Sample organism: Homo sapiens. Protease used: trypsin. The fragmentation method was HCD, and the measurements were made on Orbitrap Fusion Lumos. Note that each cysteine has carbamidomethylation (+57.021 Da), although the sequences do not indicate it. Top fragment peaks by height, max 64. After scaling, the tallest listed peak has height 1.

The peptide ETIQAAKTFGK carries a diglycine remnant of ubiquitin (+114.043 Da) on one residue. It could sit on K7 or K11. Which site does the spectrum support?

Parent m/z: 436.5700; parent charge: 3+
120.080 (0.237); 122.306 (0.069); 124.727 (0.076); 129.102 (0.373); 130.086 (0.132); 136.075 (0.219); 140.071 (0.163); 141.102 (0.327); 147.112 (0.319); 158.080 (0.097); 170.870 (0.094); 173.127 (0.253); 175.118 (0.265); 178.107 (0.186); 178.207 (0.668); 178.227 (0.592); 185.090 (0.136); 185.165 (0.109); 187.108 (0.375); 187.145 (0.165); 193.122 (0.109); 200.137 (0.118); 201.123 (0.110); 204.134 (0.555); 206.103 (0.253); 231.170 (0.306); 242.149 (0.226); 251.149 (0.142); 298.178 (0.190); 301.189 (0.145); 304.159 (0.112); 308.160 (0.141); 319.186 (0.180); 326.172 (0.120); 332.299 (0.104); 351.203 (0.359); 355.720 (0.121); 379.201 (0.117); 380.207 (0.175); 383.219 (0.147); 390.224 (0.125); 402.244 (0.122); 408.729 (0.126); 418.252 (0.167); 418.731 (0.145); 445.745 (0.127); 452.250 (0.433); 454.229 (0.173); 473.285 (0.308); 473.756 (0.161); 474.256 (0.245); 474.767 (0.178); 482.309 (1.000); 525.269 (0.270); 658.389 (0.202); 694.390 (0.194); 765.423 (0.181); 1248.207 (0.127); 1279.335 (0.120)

Result: site K7, ETIQAAK[+114.0429]TFGK. Placement on K7 fits y2 at 204.134, y3 at 351.203 and y4 at 452.250; placement on K11 does not.

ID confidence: 99%
Fragment annotation: y1 147.112 | y2 204.134 | y3 351.203 | y4 452.250 | y5 694.390 | y6 765.423 | y6²⁺ 383.219 | y7²⁺ 418.731 | y1-H2O 129.102 | y1-NH3 130.086 | y2-NH3 187.108 | y8-H2O²⁺ 473.756 | y8-NH3²⁺ 474.256 | b3-H2O 326.172 | b4-H2O 454.229 | b5-H2O 525.269 | imm(F) 120.080